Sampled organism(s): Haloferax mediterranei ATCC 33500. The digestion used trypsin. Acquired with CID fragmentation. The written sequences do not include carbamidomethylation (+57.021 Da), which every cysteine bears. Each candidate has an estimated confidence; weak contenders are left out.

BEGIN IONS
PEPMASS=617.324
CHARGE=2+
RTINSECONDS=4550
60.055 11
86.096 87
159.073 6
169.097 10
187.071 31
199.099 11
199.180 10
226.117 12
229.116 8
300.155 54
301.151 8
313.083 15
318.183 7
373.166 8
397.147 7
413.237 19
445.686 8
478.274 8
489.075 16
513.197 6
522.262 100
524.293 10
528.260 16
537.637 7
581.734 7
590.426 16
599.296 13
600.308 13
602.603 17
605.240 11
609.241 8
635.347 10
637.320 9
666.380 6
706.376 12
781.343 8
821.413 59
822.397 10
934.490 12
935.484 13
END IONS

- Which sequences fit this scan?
  #1 ADLLDAIPSYR	99%

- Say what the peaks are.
  86.096 (immonium L/I), 159.073 (a2), 187.071 (b2), 229.116 (internal DL), 300.155 (b3), 318.183 (y5^2), 413.237 (b4), 522.262 (y4), 524.293 (y9^2), 528.260 (b5), 599.296 (b6), 635.347 (y5), 706.376 (y6), 821.413 (y7), 934.490 (y8)

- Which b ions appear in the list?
  b2, b3, b4, b5 and b6.

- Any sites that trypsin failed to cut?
  Count: 0.